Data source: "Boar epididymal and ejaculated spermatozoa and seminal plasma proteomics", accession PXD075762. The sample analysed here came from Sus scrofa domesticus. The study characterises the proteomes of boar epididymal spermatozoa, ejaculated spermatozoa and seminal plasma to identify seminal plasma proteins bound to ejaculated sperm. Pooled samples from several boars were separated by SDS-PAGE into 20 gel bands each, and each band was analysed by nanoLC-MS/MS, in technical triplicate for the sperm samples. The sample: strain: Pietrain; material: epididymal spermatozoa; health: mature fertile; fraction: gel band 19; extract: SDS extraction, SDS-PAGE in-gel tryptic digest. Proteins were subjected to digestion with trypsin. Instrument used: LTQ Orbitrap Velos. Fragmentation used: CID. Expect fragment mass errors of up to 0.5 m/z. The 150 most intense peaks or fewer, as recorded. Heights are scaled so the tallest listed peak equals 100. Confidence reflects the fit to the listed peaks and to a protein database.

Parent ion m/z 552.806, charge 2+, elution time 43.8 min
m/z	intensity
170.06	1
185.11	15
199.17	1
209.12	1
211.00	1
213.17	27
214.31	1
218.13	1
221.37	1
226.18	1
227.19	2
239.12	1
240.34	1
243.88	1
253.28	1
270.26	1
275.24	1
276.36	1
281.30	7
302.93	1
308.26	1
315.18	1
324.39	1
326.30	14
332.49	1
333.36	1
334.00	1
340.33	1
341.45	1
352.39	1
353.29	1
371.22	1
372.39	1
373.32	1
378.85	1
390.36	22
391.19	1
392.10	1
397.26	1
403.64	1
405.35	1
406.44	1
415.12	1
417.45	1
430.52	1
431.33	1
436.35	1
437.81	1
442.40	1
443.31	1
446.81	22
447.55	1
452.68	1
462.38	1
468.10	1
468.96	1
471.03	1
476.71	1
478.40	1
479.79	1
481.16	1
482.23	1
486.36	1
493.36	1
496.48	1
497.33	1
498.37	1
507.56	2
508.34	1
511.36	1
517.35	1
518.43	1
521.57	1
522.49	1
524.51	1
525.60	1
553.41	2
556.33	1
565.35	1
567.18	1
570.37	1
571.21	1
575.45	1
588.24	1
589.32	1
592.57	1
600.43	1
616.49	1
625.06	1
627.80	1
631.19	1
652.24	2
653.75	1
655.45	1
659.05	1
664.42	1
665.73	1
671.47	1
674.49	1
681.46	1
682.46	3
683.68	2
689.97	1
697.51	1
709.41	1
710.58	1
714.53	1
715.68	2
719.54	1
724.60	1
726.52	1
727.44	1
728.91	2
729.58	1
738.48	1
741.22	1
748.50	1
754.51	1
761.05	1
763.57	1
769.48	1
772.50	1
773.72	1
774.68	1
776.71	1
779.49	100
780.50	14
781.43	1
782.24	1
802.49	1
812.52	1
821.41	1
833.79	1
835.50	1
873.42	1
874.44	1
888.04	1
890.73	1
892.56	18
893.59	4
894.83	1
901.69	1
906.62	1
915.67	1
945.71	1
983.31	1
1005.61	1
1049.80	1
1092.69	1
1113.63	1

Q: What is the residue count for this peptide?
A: Its length is 10 residues.

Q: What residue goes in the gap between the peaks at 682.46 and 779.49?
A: The gap comes to 97.03. The residue that fits is proline (P), residue mass 97.05.

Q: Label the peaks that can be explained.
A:
185.11,a2
213.17,b2
326.30,b3
390.36,y4
391.19,y4 M+1
446.81,y8++
682.46,y6
715.68,b6
779.49,y7
780.50,y7 M+1
892.56,y8
893.59,y8 M+1

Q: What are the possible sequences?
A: VLLPEYGGTR
Estimated confidence: very high

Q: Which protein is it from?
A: 10 kDa heat shock protein, mitochondrial (A0A8D1CMS5), residues 71 to 80 (not unique: other genes encoding it, 3).

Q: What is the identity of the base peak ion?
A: The signal at m/z 779.49 is annotated y7: the last 7 residues (PEYGGTR), charge 1+.

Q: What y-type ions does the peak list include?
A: y4, y6, y7 and y8.

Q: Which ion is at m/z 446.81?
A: For m/z 446.81, the assignment is y8++: the last 8 residues (LPEYGGTR), charge 2+.